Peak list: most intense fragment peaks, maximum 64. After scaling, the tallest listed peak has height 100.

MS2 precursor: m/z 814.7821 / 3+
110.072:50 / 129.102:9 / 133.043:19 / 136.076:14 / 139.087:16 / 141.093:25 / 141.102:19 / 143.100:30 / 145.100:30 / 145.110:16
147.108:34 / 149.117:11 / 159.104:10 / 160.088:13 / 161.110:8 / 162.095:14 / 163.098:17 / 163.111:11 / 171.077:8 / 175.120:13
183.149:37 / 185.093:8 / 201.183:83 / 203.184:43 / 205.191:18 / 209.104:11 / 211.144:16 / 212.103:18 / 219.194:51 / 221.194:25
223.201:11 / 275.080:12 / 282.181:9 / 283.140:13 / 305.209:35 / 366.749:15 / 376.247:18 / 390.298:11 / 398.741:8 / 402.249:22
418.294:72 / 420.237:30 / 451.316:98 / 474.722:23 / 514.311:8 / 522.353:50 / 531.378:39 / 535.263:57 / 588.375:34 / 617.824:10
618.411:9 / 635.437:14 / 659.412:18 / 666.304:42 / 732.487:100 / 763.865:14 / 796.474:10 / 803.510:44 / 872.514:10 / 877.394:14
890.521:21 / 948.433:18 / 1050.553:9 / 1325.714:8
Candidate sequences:
- [iTRAQ8plex]-IISNASC[Carbamidomethyl]TTNC[Carbamidomethyl]LAPLAK[iTRAQ8plex] | 99%
Modified residues: an iTRAQ 8-plex tag on the N-terminus, carbamidomethylation on C7, carbamidomethylation on C11 and an iTRAQ 8-plex tag on K17
Chemical formula: C90[13C]14H180N28[15N]2O32S2
Intensity explained: 32%
Bond coverage: 9 of 16
Organism: Homo sapiens
Observed mass: 2441.324 Da
Order not shown by the fragments: N4-S6, T8-A13
Fragment assignments: 133.043 (immonium C(cam)) | 282.181 (internal LAP) | 305.209 (intact tag) | 366.749 (y4++) | 390.298 (a1) | 418.294 (b1) | 451.316 (y1) | 522.353 (y2) | 531.378 (b2) | 618.411 (b3) | 635.437 (y3) | 732.487 (y4) | 872.514 (b6-H2O) | 890.521 (b6) | 1050.553 (b7)

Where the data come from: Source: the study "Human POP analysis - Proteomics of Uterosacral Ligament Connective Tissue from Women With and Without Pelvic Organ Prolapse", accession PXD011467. Source organism: Homo sapiens. Recorded for this sample: material: uterosacral ligament connective tissue. Proteins were proteolysed with trypsin. Instrument used: Q Exactive.